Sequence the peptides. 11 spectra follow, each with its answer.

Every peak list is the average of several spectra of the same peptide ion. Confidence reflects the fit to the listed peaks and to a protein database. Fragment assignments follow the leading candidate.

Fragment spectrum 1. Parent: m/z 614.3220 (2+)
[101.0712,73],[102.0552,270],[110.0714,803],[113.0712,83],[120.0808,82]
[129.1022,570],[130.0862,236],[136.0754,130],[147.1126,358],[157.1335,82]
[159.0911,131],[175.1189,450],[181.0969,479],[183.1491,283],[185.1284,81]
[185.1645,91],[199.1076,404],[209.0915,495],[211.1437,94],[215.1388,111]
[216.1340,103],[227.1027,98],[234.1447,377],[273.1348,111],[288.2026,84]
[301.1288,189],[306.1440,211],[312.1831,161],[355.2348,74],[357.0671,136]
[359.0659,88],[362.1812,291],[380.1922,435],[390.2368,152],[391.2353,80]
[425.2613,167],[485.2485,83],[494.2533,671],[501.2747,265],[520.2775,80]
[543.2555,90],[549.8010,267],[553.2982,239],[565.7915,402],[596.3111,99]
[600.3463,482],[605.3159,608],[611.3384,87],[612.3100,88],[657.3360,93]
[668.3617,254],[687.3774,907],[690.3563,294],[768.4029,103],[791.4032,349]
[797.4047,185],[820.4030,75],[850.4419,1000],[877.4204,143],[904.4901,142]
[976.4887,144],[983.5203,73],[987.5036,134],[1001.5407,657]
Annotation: y1 147.1126; y2 234.1447; y4 390.2368; y5 553.2982; y6 690.3563; y7 791.4032; y8 904.4901; y9 1001.5407; y9++ 501.2747; y10++ 549.8010; b2 227.1027; y1-H2O 129.1022; y1-NH3 130.0862; y2-H2O 216.1340; b2-H2O 209.0915; b3-H2O 306.1440; b5-H2O 520.2775; b6-H2O 657.3360; b7-H2O 820.4030; b8-H2O 877.4204; b9-H2O 976.4887; a1 102.0552; a2 199.1076; precursor-H2O++ 605.3159; internal-PL-CO 183.1491; internal-PL 211.1437; internal-LT 215.1388; internal-HY-CO 273.1348; internal-HY 301.1288; internal-PLTHY 612.3100; immonium H 110.0714; immonium Y 136.0754; y4 13C 391.2353
Peptide: EPPLTHYGVSK
Probability: 99%
Also possible: none in contention
Theoretical neutral mass: 1226.6295 Da; Species: Escherichia coli

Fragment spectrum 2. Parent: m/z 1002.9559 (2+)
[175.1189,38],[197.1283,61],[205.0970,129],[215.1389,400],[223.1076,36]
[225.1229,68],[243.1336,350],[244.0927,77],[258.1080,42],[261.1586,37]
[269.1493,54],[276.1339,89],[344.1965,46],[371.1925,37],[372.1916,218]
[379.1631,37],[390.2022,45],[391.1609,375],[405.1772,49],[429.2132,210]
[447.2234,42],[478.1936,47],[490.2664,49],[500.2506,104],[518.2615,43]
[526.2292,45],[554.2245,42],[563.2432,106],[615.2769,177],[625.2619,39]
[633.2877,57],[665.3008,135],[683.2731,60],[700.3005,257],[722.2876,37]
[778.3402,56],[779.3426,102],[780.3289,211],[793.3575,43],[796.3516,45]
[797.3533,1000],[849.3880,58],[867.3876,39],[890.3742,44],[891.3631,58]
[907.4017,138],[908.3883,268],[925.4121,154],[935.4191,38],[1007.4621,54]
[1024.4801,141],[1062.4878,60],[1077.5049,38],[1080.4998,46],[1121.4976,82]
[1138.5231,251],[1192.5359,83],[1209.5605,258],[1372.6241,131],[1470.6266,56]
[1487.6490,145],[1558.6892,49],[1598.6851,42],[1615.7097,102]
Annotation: y6 563.2432; y7 700.3005; y8 797.3533; y9 925.4121; y10 1024.4801; y11 1138.5231; y12 1209.5605; y13 1372.6241; y14 1487.6490; y15 1558.6892; y16 1615.7097; b2 243.1336; b3 390.2022; b4 447.2234; b5 518.2615; b6 633.2877; b7 796.3516; b8 867.3876; b10 1080.4998; y7-NH3 683.2731; y8-H2O 779.3426; y8-NH3 780.3289; y9-H2O 907.4017; y9-NH3 908.3883; y10-NH3 1007.4621; y11-NH3 1121.4976; y12-NH3 1192.5359; y14-NH3 1470.6266; y16-NH3 1598.6851; b2-H2O 225.1229; b3-H2O 372.1916; b4-H2O 429.2132; b5-H2O 500.2506; b6-H2O 615.2769; b7-H2O 778.3402; b10-H2O 1062.4878; a2 215.1389; a5 490.2664; internal-FG 205.0970; internal-GAD 244.0927; internal-LF 261.1586; internal-FGA 276.1339; internal-FGAD 391.1609
Peptide: ELFGADYANVQPHSGSQAN
Probability: 99%
Also possible: none in contention
Theoretical neutral mass: 2003.8973 Da; Species: Escherichia coli

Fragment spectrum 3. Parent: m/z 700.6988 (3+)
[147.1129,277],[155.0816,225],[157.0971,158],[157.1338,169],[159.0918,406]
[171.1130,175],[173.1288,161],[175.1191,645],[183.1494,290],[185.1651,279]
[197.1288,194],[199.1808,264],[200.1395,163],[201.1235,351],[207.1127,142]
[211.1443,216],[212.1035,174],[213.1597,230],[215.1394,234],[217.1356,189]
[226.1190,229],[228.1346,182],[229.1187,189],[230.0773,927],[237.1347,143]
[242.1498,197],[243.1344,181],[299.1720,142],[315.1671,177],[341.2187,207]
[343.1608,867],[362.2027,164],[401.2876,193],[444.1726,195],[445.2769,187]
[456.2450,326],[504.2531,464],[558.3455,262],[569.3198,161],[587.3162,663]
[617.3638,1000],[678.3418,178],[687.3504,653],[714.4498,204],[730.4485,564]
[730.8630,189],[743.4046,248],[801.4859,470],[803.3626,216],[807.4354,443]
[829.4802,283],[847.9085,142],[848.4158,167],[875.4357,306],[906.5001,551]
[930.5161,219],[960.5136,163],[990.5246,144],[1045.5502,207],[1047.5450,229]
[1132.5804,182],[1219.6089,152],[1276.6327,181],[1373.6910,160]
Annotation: y1 175.1191; y3 401.2876; y5 617.3638; y6 730.4485; y7 801.4859; y8 930.5161; y9 1045.5502; y10 1132.5804; y11 1219.6089; y12 1276.6327; y13 1373.6910; y13++ 687.3504; y14++ 730.8630; b2 230.0773; b3 343.1608; b4 456.2450; b5 569.3198; y13-H2O++ 678.3418; b8-NH3 807.4354; a3 315.1671; internal-PG 155.0816; internal-LS-CO 173.1288; internal-NL-CO 200.1395; internal-LS 201.1235; internal-EI-CO 215.1394; internal-NL 228.1346; internal-EI 243.1344; internal-NLL 341.2187; internal-PGSSD 444.1726
Peptide: DNLLLASPGSSDEALSEILR
Probability: 99%
Also possible: none in contention
Theoretical neutral mass: 2099.0746 Da; Species: Escherichia coli

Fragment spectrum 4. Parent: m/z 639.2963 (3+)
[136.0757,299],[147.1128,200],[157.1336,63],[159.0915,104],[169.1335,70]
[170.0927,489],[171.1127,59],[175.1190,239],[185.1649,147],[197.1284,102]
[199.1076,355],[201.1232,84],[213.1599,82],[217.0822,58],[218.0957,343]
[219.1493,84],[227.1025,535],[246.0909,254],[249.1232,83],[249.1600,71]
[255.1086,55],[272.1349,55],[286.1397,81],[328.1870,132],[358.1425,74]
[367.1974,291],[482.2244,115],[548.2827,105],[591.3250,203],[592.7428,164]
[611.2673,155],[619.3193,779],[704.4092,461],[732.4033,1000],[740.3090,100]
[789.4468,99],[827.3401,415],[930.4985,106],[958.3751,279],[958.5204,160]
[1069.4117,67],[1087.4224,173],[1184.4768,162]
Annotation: y1 147.1128; y3 367.1974; y4 482.2244; y5 611.2673; y6 740.3090; y7 827.3401; y8 958.3751; y9 1087.4224; y10 1184.4768; y10++ 592.7428; b2 272.1349; b4 548.2827; b5 619.3193; b6 732.4033; y9-H2O 1069.4117; b2-NH3 255.1086; a5 591.3250; a6 704.4092; internal-PE-CO 199.1076; internal-SE 217.0822; internal-PE 227.1025; internal-PEM 358.1425; immonium Y 136.0757
Peptide: DRIYALPEMSEEDGYK
Probability: 99%
Also possible: none in contention
Theoretical neutral mass: 1914.8669 Da; Species: Escherichia coli

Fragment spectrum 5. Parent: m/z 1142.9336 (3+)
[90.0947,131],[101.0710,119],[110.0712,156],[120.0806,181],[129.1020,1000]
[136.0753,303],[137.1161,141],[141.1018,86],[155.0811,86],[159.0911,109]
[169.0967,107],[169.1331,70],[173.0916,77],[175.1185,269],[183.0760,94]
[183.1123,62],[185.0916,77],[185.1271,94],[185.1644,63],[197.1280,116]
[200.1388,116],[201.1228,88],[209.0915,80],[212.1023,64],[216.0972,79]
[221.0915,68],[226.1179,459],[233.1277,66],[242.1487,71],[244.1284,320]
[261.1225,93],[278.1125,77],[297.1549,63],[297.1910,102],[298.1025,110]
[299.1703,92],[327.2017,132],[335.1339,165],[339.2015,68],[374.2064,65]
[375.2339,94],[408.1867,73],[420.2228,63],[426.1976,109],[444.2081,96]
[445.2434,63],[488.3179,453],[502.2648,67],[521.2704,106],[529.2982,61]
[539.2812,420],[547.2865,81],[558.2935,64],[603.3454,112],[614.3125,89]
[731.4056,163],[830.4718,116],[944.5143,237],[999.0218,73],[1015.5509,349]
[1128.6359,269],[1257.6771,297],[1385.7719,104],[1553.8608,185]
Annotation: y1 175.1185; y3 375.2339; y4 488.3179; y5 603.3454; y6 731.4056; y7 830.4718; y8 944.5143; y9 1015.5509; y10 1128.6359; y11 1257.6771; y12 1385.7719; y14 1553.8608; y18++ 999.0218; b4 444.2081; b6 614.3125; b2-H2O 183.0760; b3-H2O 298.1025; b4-H2O 426.1976; b5-H2O 539.2812; a2 173.0916; internal-PA-CO 141.1018; internal-PA 169.0967; internal-TV-H2O 183.1123; internal-LA 185.1271; internal-AK 200.1388; internal-TV 201.1228; internal-NP 212.1023; internal-SQ 216.0972; internal-GY 221.0915; internal-DK 244.1284; internal-YN 278.1125; internal-PAK 297.1910; internal-LAN 299.1703; internal-NLV 327.2017; internal-GYN 335.1339; immonium Q 101.0710; immonium Y 136.0753
Peptide: EADKLGYNLVVLDSQNNPAKELANVQDLTVR
Probability: 99%
Also possible: none in contention
Theoretical neutral mass: 3425.7791 Da; Species: Escherichia coli

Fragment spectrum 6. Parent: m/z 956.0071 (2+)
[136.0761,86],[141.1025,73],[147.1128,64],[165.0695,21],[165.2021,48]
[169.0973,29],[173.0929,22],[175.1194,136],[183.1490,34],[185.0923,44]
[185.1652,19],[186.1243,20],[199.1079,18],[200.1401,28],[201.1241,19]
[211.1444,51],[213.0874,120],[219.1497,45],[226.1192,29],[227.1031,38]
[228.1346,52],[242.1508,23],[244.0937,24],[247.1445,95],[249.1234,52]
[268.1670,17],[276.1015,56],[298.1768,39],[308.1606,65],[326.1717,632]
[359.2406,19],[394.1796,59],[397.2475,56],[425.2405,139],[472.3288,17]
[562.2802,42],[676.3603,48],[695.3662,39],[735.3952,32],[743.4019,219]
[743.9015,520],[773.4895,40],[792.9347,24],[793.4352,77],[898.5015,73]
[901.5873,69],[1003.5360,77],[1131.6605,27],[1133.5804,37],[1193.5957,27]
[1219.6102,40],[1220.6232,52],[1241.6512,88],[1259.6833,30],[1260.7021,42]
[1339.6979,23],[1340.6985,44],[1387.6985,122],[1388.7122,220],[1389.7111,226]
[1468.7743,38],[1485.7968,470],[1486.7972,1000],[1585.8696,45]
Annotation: y1 175.1194; y3 359.2406; y4 472.3288; y7 773.4895; y8 901.5873; y10 1131.6605; y11 1260.7021; y12 1389.7111; y12++ 695.3662; y13 1486.7972; y13++ 743.9015; y14 1585.8696; y14++ 793.4352; y16++ 898.5015; b2 213.0874; b3 326.1717; b4 425.2405; y13-H2O 1468.7743; y13-NH3++ 735.3952; b3-H2O 308.1606; a2 185.0923; a3 298.1768; a4 397.2475; internal-PL-CO 183.1490; internal-PE-CO 199.1079; internal-TV 201.1241; internal-PL 211.1444; internal-PE 227.1031
Peptide: DPLVPEEN(+0.98)DKTTVIALR
Probability: 99%
Also possible: none in contention
Theoretical neutral mass: 1909.9997 Da; Species: Escherichia coli

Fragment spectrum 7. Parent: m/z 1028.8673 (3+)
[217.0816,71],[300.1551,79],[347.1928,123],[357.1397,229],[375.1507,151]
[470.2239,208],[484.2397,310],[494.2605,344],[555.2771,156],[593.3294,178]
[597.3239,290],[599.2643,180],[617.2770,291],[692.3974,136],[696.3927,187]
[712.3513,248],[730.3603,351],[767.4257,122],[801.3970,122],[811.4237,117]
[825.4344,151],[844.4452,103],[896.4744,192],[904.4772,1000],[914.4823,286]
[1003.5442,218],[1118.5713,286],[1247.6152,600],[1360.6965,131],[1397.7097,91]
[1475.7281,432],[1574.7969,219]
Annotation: y3 347.1928; y4 494.2605; y5 593.3294; y6 692.3974; y8 904.4772; y9 1003.5442; y10 1118.5713; y11 1247.6152; y12 1360.6965; y13 1475.7281; y14 1574.7969; y15++ 844.4452; b2 217.0816; b4 375.1507; b6 617.2770; b7 730.3603; b9 914.4823; b14 1397.7097; b4-H2O 357.1397; b5-H2O 470.2239; b6-H2O 599.2643; b7-H2O 712.3513; b8-H2O 825.4344; b9-H2O 896.4744; internal-GEI 300.1551; internal-PLSGE 484.2397; internal-PLSGEI 597.3239
Peptide: DTGTIEIIAPLSGEIVN(+0.98)IEDVPDVVFAEK
Probability: 99%
Also possible: none in contention
Theoretical neutral mass: 3083.5802 Da; Species: Escherichia coli

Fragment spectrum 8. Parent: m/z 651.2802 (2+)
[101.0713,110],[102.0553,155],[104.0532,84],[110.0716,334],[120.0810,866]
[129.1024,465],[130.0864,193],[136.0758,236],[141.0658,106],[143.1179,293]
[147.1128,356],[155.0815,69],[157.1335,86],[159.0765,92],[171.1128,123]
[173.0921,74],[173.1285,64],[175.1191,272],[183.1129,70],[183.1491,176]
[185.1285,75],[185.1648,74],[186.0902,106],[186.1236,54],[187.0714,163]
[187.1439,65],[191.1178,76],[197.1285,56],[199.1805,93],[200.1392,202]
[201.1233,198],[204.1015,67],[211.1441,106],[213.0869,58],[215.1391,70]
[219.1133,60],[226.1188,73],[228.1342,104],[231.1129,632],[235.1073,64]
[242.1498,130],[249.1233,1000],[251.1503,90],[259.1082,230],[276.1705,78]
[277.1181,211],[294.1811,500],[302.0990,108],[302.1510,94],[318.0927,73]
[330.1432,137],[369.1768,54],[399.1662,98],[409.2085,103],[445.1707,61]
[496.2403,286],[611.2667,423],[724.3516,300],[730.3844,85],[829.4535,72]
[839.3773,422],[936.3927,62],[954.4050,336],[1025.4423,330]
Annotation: y1 147.1128; y2 294.1811; y3 409.2085; y4 496.2403; y5 611.2667; y6 724.3516; y7 839.3773; y8 954.4050; y9 1025.4423; b2 277.1181; y1-H2O 129.1024; y1-NH3 130.0864; y2-H2O 276.1705; y8-H2O 936.3927; b2-H2O 259.1082; b3-H2O 330.1432; b4-H2O 445.1707; a1 102.0553; a2 249.1233; internal-AD-CO 159.0765; internal-AD 187.0714; internal-FA-CO 191.1178; internal-FA 219.1133; internal-ADN(+0.98) 302.0990; internal-DSD 318.0927; immonium F 120.0810
Peptide: EFADN(+0.98)LDSDFK
Probability: 99%
Also possible: none in contention
Theoretical neutral mass: 1300.5459 Da; Species: Escherichia coli

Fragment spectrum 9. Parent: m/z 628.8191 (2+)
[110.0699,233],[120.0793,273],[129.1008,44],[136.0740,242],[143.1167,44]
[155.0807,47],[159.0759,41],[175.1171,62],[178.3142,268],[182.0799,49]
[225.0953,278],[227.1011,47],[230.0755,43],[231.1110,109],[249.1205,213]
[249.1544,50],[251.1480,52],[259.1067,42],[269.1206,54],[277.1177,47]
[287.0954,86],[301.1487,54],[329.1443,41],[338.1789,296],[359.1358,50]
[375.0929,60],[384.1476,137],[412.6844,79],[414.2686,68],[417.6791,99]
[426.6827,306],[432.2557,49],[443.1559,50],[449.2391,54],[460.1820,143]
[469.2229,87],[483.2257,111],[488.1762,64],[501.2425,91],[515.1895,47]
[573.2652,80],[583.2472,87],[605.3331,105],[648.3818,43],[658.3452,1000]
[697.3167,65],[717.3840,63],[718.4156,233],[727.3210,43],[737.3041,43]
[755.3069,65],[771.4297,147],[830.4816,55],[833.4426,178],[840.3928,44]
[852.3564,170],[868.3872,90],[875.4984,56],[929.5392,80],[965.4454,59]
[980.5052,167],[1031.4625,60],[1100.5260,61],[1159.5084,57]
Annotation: y4 449.2391; y5 605.3331; y6 718.4156; y7 833.4426; y8 980.5052; b2 277.1177; b2-H2O 259.1067; a2 249.1205; immonium F 120.0793; immonium Y 136.0740
Peptide: EFFDLRPYGL
Probability: 99%
Also possible: none in contention
Theoretical neutral mass: 1255.6237 Da; Species: Escherichia coli

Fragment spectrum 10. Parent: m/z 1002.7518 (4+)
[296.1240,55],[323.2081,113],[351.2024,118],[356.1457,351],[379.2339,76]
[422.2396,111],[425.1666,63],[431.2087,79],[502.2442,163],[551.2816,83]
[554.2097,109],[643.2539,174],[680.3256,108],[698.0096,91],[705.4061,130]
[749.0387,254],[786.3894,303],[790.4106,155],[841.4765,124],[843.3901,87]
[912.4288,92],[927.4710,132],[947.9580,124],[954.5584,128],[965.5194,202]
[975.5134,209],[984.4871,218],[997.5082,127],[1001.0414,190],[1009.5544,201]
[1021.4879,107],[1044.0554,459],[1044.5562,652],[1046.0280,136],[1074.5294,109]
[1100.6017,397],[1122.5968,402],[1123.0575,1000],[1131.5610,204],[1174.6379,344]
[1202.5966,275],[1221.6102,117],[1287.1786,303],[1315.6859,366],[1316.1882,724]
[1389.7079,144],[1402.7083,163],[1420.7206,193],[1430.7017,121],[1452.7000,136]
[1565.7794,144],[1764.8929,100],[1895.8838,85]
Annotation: y7 790.4106; y8 927.4710; y9 984.4871; y10 1131.5610; y11 1202.5966; y12 1315.6859; y13 1402.7083; y14 1565.7794; y16++ 912.4288; y17++ 947.9580; y19++ 1046.0280; y20++ 1074.5294; y21++ 1123.0575; y21+++ 749.0387; y31+++ 1122.5968; b6 643.2539; b10 1021.4879; b3-H2O 296.1240; b4-H2O 425.1666; b5-H2O 554.2097; b27-NH3++ 1430.7017; internal-PGPV 351.2024; internal-PEE 356.1457; internal-PAPL 379.2339; internal-PGPVA 422.2396; internal-PWF 431.2087; internal-PWFA 502.2442; internal-PGPVAE 551.2816
Peptide: ESPEEAPAPLKPWFAIPGPVAEEYSIAFGHWASLEGK
Probability: 90%
Also possible: none in contention
Theoretical neutral mass: 4006.9782 Da; Species: Escherichia coli

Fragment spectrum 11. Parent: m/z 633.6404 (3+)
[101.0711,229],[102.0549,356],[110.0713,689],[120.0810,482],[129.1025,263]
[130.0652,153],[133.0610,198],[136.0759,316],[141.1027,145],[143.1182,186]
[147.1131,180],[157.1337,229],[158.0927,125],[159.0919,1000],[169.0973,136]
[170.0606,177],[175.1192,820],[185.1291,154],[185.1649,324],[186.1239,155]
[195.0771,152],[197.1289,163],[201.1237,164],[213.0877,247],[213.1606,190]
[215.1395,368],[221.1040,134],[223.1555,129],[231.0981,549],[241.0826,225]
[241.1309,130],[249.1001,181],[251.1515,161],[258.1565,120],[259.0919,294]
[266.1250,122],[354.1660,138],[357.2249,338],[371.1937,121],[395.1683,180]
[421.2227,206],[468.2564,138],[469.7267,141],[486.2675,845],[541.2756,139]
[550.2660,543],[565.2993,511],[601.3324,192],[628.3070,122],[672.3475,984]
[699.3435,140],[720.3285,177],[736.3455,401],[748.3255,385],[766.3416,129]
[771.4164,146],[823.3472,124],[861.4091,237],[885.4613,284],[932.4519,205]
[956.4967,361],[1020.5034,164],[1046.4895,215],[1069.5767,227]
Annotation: y1 175.1192; y3 421.2227; y4 550.2660; y5 736.3455; y8 1020.5034; b2 259.0919; b6 766.3416; y1-NH3 158.0927; y2-CH4SO 258.1565; y3-CH4SO 357.2249; y4-CH4SO 486.2675; y5-CH4SO 672.3475; y6-CH4SO 771.4164; y7-CH4SO 885.4613; y8-CH4SO 956.4967; y9-CH4SO 1069.5767; b2-H2O 241.0826; b3-H2O 354.1660; b6-H2O 748.3255; b7-H2O 861.4091; b8-H2O 932.4519; b9-H2O 1046.4895; a1 102.0549; a2 231.0981; internal-LEQ 371.1937; internal-EQH 395.1683; immonium Q 101.0711; immonium H 110.0713; immonium W 159.0919
Peptide: EELEQHLANVWEVM(+15.99)R
Probability: 99%
Also possible: none in contention
Theoretical neutral mass: 1897.8992 Da; Species: Escherichia coli

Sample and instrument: The material is from Escherichia coli. Fragmentation method: HCD.